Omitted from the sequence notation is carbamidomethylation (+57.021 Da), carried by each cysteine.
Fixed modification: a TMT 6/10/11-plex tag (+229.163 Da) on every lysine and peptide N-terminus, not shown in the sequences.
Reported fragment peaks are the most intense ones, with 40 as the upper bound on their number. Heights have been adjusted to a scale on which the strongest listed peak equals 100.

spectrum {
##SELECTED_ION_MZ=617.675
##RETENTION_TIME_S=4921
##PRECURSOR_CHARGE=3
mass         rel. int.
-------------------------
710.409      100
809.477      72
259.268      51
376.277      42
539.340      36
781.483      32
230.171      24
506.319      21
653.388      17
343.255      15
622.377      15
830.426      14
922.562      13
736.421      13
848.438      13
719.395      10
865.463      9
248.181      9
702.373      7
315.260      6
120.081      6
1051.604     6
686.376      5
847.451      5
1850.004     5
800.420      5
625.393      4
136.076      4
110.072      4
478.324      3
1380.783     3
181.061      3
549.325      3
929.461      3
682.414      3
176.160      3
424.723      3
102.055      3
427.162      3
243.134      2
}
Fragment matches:
102.055  immonium E
120.081  immonium F
136.076  immonium Y
230.171  intact tag
243.134  internal IE
315.260  a1+
343.255  b1+
376.277  y1+
478.324  a2+
506.319  b2+
539.340  y2+
622.377  y3-CH4SO+
625.393  a3+
653.388  b3+
682.414  a4+
686.376  y3+
710.409  b4+
736.421  y4-CH4SO+
781.483  a5+
800.420  y4+
809.477  b5+
865.463  y5-CH4SO+
922.562  b6+
929.461  y5+
1051.604  b7+
Putative peptide: LYFGVIENM(ox)YK
Match confidence: firm, 99%
Runners-up: none in contention
Modifications: oxidation on M9 | Matched intensity: 78% | Bond coverage: 10 of 10 | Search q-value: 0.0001 | From protein: Uncharacterized zinc protease YmfH (ymfH, O31766) | Residues: 155-165 | Taxon: Bacillus subtilis | Neutral mass: 1850.003 Da | Stretches of unproven order: none

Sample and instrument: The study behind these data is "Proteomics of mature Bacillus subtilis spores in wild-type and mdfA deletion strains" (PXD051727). The biological material was derived from Bacillus subtilis PY79. The sample: strain: PY79; material: mature spores; extract: high pH reversed-phase peptide fraction; fraction: 6. Cleaved with trypsin. Acquisition instrument: Orbitrap Fusion.